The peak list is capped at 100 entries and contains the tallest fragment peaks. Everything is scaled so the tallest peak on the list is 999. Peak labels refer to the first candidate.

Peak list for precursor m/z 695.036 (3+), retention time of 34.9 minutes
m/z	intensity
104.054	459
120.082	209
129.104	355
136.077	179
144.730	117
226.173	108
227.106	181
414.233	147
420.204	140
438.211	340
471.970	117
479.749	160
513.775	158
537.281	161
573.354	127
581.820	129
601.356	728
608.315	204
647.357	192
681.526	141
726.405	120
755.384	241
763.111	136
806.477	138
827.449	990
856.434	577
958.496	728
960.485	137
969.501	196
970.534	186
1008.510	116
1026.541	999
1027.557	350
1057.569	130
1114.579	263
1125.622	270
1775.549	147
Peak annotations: imm(M) at 104.054 | imm(F) at 120.082 | y1-H2O at 129.104 | b7²⁺ at 414.233 | y8-NH3²⁺ at 420.204 | y4 at 438.211 | b8²⁺ at 479.749 | y10²⁺ at 513.775 | y5 at 537.281 | a5 at 573.354 | b5 at 601.356 | y6 at 608.315 | y7 at 755.384 | b7 at 827.449 | y8 at 856.434 | b8 at 958.496 | b18-NH3²⁺ at 960.485 | y10 at 1026.541 | b9 at 1057.569 | b10 at 1114.579 | y11 at 1125.622
Leading candidate: RSMILPEMVGLTFAVHN[Ammonia-loss]GK
Conf.: medium
Measured neutral mass: 2082.086 Da

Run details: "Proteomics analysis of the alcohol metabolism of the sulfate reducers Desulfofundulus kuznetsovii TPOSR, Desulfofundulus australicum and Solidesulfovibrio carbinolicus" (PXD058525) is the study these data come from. Recorded for this sample: material: cells; genotype: wild type; treatment: electron donor: ethanol; dose: 20 mM; medium: sulfate basal medium with cobalt and vitamin B12; time: mid-exponential phase. Protein cleavage by trypsin. Fragmentation was carried out by HCD, with Orbitrap Exploris 480 as the instrument.